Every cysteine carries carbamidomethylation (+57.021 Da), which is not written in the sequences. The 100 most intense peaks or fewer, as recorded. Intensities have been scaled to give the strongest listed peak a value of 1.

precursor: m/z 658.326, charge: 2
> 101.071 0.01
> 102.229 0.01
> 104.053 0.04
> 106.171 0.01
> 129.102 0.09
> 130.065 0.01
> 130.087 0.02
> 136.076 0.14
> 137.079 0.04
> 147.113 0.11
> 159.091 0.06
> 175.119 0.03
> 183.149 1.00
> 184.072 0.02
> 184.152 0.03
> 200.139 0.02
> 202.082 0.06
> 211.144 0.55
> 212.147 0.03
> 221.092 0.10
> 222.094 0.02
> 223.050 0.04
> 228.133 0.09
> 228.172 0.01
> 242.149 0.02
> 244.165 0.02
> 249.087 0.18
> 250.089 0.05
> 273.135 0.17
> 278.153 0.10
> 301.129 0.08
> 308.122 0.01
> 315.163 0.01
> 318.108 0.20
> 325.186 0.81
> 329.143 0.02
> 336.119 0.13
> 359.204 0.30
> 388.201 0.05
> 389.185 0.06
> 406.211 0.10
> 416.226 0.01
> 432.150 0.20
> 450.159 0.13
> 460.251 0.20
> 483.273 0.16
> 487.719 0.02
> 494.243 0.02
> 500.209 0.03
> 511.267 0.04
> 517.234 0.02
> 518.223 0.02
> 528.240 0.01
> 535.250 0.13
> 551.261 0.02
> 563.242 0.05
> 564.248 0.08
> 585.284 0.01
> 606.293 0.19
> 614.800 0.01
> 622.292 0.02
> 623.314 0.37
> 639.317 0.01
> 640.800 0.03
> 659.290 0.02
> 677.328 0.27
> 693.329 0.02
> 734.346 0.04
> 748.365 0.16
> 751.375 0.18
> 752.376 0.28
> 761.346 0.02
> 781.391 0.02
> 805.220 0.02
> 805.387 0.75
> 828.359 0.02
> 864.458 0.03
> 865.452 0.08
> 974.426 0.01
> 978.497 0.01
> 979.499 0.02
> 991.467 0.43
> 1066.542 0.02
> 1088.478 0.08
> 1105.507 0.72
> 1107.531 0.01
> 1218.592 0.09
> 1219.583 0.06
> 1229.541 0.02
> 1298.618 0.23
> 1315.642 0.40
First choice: PLNWGAAAEQMK
Probability: 99%
Competing matches: -
Modifications: none
Molecular formula: C58H90N16O17S
Monoisotopic mass: 1314.6391 Da
Intensity explained: 66%
Bonds covered: 11 of 11
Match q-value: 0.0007
Protein's organism: Arabidopsis thaliana
Precursor neutral mass: 1314.637 Da
Cleavage: one end was not made by the enzyme
Order not fixed by the main ion series: none
Labelled peaks: 101.071 (imm Q), 104.053 (imm M), 129.102 (y1-H2O), 130.087 (y1-NH3), 147.113 (y1), 159.091 (imm W), 183.149 (a2), 184.152 (a2 M+1), 200.139 (internal LN-CO), 211.144 (b2), 212.147 (b2 M+1), 228.133 (internal LN), 273.135 (internal NW-CO), 278.153 (y2), 301.129 (internal NW), 325.186 (b3), 329.143 (internal AEQ), 388.201 (y3-H2O), 389.185 (y3-NH3), 406.211 (y3), 483.273 (a4), 487.719 (y9-NH3²⁺), 494.243 (b4-NH3), 511.267 (b4), 518.223 (y4-NH3), 535.250 (y4), 551.261 (b5-NH3), 606.293 (y5), 622.292 (b6-NH3), 677.328 (y6), 693.329 (b7-NH3), 748.365 (y7), 781.391 (b8), 805.387 (y8), 991.467 (y9), 1088.478 (y10-NH3), 1105.507 (y10), 1218.592 (y11), 1315.642 (prec)

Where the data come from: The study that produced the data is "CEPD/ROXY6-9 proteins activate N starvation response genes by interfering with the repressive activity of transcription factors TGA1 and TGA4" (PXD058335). Taxonomy: Arabidopsis thaliana. Conditions of this sample: strain: Col-0; material: root; treatment: biotin 150 µM, 1 h; extract: streptavidin pull-down of biotinylated proteins. Proteolytic enzyme: trypsin. The peptides were measured on Q Exactive HF. Peaks come from MaxQuant's processed lists, in which most multiply charged fragments are given as 1+.